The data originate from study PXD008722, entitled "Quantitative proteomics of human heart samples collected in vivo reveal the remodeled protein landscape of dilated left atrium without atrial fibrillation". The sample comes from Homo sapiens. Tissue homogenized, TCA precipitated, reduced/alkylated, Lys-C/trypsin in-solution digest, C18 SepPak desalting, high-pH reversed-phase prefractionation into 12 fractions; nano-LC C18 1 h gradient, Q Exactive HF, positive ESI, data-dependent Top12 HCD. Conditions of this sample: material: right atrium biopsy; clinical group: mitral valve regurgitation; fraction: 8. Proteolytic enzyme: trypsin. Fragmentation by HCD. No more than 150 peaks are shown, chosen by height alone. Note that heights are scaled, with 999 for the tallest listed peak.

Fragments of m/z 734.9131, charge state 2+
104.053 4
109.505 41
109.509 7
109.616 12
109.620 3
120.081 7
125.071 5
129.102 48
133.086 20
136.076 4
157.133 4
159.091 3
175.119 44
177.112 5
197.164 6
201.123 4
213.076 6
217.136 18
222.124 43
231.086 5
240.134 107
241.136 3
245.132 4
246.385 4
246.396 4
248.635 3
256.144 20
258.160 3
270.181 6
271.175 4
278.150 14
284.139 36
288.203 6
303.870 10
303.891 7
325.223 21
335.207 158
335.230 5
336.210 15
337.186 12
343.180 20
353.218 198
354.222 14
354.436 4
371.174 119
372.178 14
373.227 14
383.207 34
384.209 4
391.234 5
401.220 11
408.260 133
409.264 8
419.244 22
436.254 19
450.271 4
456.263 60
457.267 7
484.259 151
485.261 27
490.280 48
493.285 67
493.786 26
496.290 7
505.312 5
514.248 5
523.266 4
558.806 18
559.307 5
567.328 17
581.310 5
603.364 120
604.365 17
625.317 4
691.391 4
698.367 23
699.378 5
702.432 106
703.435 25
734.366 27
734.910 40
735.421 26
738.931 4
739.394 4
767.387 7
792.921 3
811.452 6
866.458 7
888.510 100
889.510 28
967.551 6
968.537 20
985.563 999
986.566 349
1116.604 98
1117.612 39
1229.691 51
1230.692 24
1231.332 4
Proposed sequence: (pyro)-QKLMPWVLAMIR [0.99]
Modified residues: cyclisation to pyroglutamate on the N-terminus | Calculated mass: 1467.8094 Da | Bonds covered: 10 of 11 | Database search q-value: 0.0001 | Stretches of unproven order: Q1-K2
Ions assigned: imm(M) (104.053); imm(W) (159.091); y1 (175.119); LM-CO internal (217.136); b2-H2O (222.124); b2 (240.134); b2 isotope (241.136); LM internal (245.132); PW-CO internal (256.144); y2-NH3 (271.175); PW internal (284.139); y2 (288.203); a3 (325.223); b3-H2O (335.207); b3-H2O isotope (336.210); b3 (353.218); b3 isotope (354.222); KLM internal (373.227); PWV internal (383.207); PWV internal isotope (384.209); y3 (419.244); a4 (456.263); a4 isotope (457.267); b4 (484.259); b4 isotope (485.261); y4 (490.280); y8^2+ (493.285); y8^2+ isotope (493.786); PWVL internal (496.290); MPWV internal (514.248); y9^2+ (558.806); y9^2+ isotope (559.307); PWVLA internal (567.328); b5 (581.310); y5 (603.364); y5 isotope (604.365); PWVLAM internal (698.367); y6 (702.432); y6 isotope (703.435); p^2+ (734.910); a6 (739.394); b6 (767.387); b7 (866.458); y7 (888.510); y7 isotope (889.510); y8-NH3 (968.537); y8 (985.563); y8 isotope (986.566); y9 (1116.604); y9 isotope (1117.612); y10 (1229.691); y10 isotope (1230.692)